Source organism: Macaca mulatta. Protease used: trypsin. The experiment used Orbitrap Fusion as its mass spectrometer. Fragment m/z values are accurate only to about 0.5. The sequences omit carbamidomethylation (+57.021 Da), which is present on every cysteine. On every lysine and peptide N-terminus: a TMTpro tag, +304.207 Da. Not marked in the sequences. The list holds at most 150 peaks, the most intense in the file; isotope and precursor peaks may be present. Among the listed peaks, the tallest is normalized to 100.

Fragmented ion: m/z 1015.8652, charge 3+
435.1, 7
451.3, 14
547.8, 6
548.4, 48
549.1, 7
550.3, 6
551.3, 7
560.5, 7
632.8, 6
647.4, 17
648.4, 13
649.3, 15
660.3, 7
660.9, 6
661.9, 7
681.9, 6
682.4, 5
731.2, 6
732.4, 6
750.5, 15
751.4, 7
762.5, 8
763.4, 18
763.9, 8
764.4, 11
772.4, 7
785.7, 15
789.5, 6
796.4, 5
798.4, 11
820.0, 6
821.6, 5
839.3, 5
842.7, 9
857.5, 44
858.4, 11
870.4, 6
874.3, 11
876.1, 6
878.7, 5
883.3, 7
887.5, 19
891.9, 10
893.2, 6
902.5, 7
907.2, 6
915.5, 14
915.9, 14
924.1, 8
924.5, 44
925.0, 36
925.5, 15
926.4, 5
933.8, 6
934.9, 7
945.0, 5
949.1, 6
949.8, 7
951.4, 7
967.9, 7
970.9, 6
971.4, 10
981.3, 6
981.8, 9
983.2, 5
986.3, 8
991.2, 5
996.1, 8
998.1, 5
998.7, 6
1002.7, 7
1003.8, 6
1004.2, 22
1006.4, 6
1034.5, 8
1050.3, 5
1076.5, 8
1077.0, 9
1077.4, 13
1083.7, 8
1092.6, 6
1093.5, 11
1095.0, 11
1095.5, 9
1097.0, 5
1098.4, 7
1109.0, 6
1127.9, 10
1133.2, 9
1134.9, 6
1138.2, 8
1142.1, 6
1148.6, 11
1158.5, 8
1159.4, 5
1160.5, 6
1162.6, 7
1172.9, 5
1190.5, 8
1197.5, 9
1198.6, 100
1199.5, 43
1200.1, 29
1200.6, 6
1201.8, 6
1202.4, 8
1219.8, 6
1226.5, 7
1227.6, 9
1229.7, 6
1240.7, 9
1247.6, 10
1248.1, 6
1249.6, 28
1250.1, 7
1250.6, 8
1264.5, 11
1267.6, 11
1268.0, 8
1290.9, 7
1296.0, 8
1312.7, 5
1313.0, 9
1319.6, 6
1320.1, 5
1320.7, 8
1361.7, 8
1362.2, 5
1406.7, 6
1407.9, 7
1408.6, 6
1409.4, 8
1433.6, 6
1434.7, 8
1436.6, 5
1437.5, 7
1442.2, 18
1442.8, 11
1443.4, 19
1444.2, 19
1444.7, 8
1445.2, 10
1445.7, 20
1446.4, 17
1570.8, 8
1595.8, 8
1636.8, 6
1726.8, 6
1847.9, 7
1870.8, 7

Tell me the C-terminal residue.
Residue: lysine (K).

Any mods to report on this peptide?
No modification to report.

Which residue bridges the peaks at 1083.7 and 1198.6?
Taking the difference yields 114.9, in agreement with aspartate (D), residue mass 115.0.

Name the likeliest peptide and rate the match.
GPSTPLPEDPNWSVTEFHTTPK
P(correct): 0.99

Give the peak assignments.
y(1) at 451.3, y(2) at 548.4, y(3) at 649.3, y(4) at 750.5, y(5) at 887.5, y(8) at 1264.5, y(11) at 1636.8, y(12)^2+ at 876.1, y(13) at 1847.9, y(13)^2+ at 924.5, y(16)^2+ at 1095.0, y(18)^2+ at 1200.1, b(4) at 647.4, b(6) at 857.5, b(8) at 1083.7, b(9) at 1198.6, b(12) at 1595.8, b(12)^2+ at 798.4, b(14)^2+ at 891.9, b(18)^2+ at 1148.6, b(20)^2+ at 1249.6, y(8)-NH3 at 1247.6, y(13)-H2O^2+ at 915.5, b(20)-H2O^2+ at 1240.7, y(4) 13C at 751.4, b(6) 13C at 858.4, b(9) 13C at 1199.5